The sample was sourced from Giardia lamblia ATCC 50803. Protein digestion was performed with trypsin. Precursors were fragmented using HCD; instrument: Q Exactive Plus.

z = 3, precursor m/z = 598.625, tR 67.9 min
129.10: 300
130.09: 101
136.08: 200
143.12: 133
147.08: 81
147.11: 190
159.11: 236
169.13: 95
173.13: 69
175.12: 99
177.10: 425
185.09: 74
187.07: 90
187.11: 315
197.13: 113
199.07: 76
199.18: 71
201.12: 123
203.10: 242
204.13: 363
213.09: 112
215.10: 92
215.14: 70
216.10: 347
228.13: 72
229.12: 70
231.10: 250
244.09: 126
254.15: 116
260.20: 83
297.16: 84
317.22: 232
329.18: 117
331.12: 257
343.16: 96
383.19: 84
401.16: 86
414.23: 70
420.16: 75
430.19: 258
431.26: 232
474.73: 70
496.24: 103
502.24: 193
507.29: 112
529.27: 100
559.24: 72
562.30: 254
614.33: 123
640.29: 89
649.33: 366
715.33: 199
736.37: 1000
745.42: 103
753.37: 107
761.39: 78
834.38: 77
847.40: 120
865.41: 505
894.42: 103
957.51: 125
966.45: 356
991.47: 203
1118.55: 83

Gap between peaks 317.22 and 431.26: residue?
It works out to 114.04, which fits asparagine (N) (residue mass 114.04).

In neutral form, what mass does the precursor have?
First m/z − 1.00728, then × 3: 1792.853 Da.

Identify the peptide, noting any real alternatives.
VSQDVEGLTESSMNLGK
Probability correct: 99%

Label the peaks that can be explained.
129.10 = y1-H2O+, 130.09 = y1-NH3+, 147.11 = y1+, 159.11 = y3++, 187.07 = EG internal, 187.11 = b2+, 197.13 = LT-H2O internal, 201.12 = VE-CO internal, 203.10 = TE-CO internal, 204.13 = y2+, 213.09 = TE-H2O internal, 215.10 = DV internal, 215.14 = LT internal, 216.10 = SQ internal, 228.13 = NL internal, 229.12 = VE internal, 231.10 = TE internal, 244.09 = QD internal, 297.16 = b3-H2O+, 317.22 = y3+, 331.12 = SQD internal, 343.16 = QDV internal, 414.23 = y4-NH3+, 420.16 = SSMN internal, 430.19 = b4+, 431.26 = y4+, 474.73 = y9-H2O++, 529.27 = b5+, 562.30 = y5+, 649.33 = y6+, 715.33 = b7+, 736.37 = y7+, 847.40 = y8-H2O+, 865.41 = y8+, 966.45 = y9+, 1118.55 = y11-H2O+

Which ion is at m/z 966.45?
m/z 966.45 = y9+; the last 9 residues (TESSMNLGK), charge 1+.

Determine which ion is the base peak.
The peak at m/z 736.37 is assigned to y7+, which represents the last 7 residues (SSMNLGK), charge 1+.

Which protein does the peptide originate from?
Aminoacyl-histidine dipeptidase (GL50803_0015832, A0A644FAV9, Giardia intestinalis), residues 351 to 367.

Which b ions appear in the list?
b2, b4, b5 and b7.